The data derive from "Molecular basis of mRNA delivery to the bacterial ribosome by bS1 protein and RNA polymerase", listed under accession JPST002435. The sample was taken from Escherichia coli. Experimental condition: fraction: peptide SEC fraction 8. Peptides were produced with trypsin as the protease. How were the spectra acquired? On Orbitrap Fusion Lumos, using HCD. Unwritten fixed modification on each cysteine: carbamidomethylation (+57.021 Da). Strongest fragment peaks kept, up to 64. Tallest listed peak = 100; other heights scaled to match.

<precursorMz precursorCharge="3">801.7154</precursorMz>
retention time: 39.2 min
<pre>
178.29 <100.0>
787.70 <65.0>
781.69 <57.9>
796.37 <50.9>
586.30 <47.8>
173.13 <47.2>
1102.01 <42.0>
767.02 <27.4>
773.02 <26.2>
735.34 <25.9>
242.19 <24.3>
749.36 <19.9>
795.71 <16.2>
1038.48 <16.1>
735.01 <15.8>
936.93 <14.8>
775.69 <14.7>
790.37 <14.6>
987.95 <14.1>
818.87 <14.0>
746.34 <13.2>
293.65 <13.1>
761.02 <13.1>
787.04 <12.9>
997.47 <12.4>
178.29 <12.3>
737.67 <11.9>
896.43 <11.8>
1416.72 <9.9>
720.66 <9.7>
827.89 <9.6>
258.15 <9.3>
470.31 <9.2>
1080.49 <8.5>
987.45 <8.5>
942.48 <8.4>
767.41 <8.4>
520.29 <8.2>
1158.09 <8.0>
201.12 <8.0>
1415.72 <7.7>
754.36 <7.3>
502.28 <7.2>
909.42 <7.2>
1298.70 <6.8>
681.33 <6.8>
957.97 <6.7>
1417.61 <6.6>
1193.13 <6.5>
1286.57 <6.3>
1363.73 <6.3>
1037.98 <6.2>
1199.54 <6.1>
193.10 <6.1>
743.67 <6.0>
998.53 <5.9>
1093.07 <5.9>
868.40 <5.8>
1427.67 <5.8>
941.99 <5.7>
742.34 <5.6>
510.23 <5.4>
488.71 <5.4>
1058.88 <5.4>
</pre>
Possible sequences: unknown
Neutral mass: 2402.124 Da